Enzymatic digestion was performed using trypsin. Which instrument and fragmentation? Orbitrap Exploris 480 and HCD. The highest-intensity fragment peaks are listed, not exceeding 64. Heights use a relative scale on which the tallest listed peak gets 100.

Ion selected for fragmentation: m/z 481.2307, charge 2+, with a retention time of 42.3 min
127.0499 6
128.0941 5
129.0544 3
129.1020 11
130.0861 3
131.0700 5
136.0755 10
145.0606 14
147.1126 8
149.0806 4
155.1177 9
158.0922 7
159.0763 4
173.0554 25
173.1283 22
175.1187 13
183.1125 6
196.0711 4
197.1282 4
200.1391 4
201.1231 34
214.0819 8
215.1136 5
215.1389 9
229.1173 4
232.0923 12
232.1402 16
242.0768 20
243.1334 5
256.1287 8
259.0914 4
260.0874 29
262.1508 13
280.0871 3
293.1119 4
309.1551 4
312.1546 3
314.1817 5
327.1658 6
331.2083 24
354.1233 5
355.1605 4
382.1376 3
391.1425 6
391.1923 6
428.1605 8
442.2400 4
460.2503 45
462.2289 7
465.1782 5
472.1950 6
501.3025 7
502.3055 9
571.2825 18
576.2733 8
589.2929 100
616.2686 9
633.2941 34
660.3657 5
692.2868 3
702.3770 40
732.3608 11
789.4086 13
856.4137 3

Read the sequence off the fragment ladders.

Taking the precursor at m/z 481.2307 with its charge of 2+, we get a neutral mass of 960.447 Da.

y ladder (C-terminus first), start = water + proton (19.018):
y1 175.1187: +156.1009 = R
y2 232.1402: +57.0215 = G
y3 331.2083: +99.0681 = V
y4 460.2503: +129.0420 = E
y5 589.2929: +129.0426 = E
y6 702.3770: +113.0841 = L/I
y7 789.4086: +87.0316 = S
Taking the last y ion from MH+ leaves 172.05 = a gap that could be D + G

From the N-terminus, the b series, with one proton (1.007) as its origin:
b2 173.0554: +172.0481 = a gap that could be D + G
b3 260.0874: +87.0320 = S

Combined: <gap 172.0481>SLEEVGR. These steps give only the mass of each gap. L stands for leucine or isoleucine, which have the same mass.

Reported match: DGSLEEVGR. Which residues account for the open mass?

172.0481: DG, 172.048 by calculation
Total: 960.451 Da calculated, 960.447 Da from the precursor.

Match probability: 99%
Peak annotations: a(2) at 145.0606; y(1)-NH3 at 158.0922; b(2) at 173.0554; int(SL-CO) at 173.1283; y(1) at 175.1187; int(SL-H2O) at 183.1125; int(SL) at 201.1231; y(2)-NH3 at 215.1136; int(LE-CO) at 215.1389; int(EV) at 229.1173; a(3) at 232.0923; y(2) at 232.1402; b(3)-H2O at 242.0768; int(LE) at 243.1334; int(EE) at 259.0914; b(3) at 260.0874; y(3)-NH3 at 314.1817; y(3) at 331.2083; b(4)-H2O at 355.1605; y(4)-H2O at 442.2400; y(4) at 460.2503; y(5)-H2O at 571.2825; y(5) at 589.2929; y(6) at 702.3770; y(7) at 789.4086